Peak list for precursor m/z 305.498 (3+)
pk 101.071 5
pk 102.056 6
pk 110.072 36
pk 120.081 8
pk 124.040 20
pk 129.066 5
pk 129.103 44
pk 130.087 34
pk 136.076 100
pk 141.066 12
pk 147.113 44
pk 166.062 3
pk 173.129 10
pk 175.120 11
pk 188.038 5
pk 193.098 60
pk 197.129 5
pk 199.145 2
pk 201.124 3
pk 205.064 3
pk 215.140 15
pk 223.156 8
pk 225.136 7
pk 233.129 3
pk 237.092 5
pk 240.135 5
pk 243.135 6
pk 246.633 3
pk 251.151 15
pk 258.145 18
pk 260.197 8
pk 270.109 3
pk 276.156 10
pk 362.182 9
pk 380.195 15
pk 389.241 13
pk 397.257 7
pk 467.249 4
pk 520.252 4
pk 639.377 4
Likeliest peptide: AGM[Oxidation]EIHLK
Estimated confidence: 98%
Elemental formula: C39H67N11O12S | Monoisotopic mass: 913.4691 Da | Bond coverage: 5 of 7 | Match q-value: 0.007 | Measured neutral mass: 913.472 Da | Order not fixed by the main ion series: A1-G2, E4-I5
Matched peaks: {"y1 +K": 147.11, "y2 +L": 260.20, "y3 +H": 397.26, "y5 +EI": 639.38, "b2 +AG": 129.07, "y1-H2O": 129.10, "y1-NH3": 130.09, "a2": 101.07, "internal EIH-H2O": 362.18, "internal EIH": 380.20, "Imm-E": 102.06, "Imm-H": 110.07}

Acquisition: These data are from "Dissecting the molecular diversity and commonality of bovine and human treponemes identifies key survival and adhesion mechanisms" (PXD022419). Sample details: material: cell pellet. Proteins were digested with trypsin. For these measurements the instrument was Q Exactive.